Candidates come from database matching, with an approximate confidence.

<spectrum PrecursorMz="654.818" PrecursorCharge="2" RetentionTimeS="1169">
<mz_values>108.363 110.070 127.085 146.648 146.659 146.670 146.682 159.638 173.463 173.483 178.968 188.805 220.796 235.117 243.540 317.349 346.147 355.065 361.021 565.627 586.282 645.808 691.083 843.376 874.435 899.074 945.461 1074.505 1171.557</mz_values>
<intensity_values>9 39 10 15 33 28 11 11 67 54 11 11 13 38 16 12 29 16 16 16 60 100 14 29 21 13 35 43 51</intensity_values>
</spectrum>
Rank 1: HPEAESAQNAVR
Conf.: 0.90
Monoisotopic mass: 1307.6218 Da
Share of listed intensity explained: 51%
Peaks accounted for:
110.070  imm H
235.117  b2+
346.147  b3-H2O+
586.282  y11++
645.808  precursor-H2O++
874.435  y8+
945.461  y9+
1074.505  y10+
1171.557  y11+

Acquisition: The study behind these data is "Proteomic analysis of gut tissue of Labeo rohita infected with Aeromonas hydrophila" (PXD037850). The specimen is from Labeo rohita. Proteomic comparison of intestine tissue of Labeo rohita (rohu) infected with Aeromonas hydrophila versus PBS-injected controls, sampled 48 hours after challenge. Label-free discovery proteomics on four pooled samples per group, with targeted SRM validation. Enzyme: trypsin. Run on Orbitrap Fusion, fragmented with HCD.